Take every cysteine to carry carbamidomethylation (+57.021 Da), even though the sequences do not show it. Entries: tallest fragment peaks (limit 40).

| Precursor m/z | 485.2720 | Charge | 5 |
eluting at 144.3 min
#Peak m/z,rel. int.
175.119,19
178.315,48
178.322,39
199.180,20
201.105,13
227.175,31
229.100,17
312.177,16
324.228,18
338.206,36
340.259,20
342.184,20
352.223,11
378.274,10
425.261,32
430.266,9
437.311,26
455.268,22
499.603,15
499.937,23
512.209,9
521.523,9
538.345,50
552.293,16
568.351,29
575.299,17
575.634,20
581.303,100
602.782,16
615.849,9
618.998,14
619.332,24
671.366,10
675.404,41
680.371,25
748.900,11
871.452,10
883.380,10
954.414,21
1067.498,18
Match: ILLPMISGTHELEEALHLIHR - 50%; else ILLPMISGTHELEEALHLLHR - 50%
These differ only by I and L, which have the same mass.
Neutral mass: 2421.324 Da
Marked peaks for the leading candidate:
y1: 175.119
y2: 312.177
y3: 425.261
y4: 538.345
y5: 675.404
y5++: 338.206
y7++: 430.266
y10++: 615.849
y11++: 680.371
y12++: 748.900
y12+++: 499.603
y14+++: 552.293
y15++: 871.452
y15+++: 581.303
y16+++: 618.998
b2: 227.175
b3: 340.259
b4: 437.311
b5: 568.351
y11-H2O++: 671.366
a2: 199.180
int PM-CO: 201.105
int PM: 229.100
int LLP: 324.228
int LPM: 342.184
int LLPM: 455.268
y12+++ isotope: 499.937
y16+++ isotope: 619.332

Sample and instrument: Conditions of this sample: organism: Homo sapiens; method: Orbitrap Fusion Lumos, trypsin digest, EThcD. The proteins had been digested by trypsin. Fragmentation by HCD.